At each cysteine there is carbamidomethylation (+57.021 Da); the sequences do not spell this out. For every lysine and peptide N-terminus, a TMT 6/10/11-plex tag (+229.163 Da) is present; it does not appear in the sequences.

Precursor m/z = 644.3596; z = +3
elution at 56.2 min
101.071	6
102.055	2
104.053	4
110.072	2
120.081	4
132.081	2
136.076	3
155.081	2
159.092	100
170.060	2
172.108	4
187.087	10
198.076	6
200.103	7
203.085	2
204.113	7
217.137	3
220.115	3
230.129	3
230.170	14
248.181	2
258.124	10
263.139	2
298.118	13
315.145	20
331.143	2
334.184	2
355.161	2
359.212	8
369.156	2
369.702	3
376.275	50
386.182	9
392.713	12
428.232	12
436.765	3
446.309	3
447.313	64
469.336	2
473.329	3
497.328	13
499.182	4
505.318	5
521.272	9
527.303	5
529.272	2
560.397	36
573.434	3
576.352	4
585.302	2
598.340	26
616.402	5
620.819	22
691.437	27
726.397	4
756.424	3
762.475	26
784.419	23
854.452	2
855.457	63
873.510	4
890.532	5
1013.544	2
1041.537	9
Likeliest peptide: EPAAWAWQAMLAK (confidence 99%)
Modifications: only the fixed ones
Calculated monoisotopic mass: 1930.0541 Da
Precursor error: +1.5 ppm
Cleavages seen: 11 of 12
From protein: Acetylornithine aminotransferase (argD, A0A6P1ZEB4)
Order taken from the database: P2-A3
Annotated peaks:
* 101.071 = immonium Q
* 102.055 = immonium E
* 104.053 = immonium M
* 159.092 = immonium W
* 172.108 = QA-CO internal
* 200.103 = QA internal
* 203.085 = AM internal
* 230.129 = AW-CO internal
* 230.170 = whole tag
* 258.124 = AW internal
* 315.145 = WQ internal
* 331.143 = QAM internal
* 359.212 = b1
* 376.275 = y1
* 386.182 = AWQ internal
* 447.313 = y2
* 527.303 = b3
* 560.397 = y3
* 598.340 = b4
* 691.437 = y4
* 756.424 = a5
* 762.475 = y5
* 784.419 = b5
* 855.457 = b6
* 873.510 = y6-NH3
* 890.532 = y6
* 1013.544 = a7
* 1041.537 = b7

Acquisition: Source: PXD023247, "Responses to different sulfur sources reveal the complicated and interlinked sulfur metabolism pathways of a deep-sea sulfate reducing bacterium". The origin of the sample is Oceanidesulfovibrio marinus. The sample: run type: fraction series; strain: CS1; material: cells. Enzyme used for proteolysis: trypsin. Fragmentation was carried out by HCD, with Q Exactive Plus as the instrument.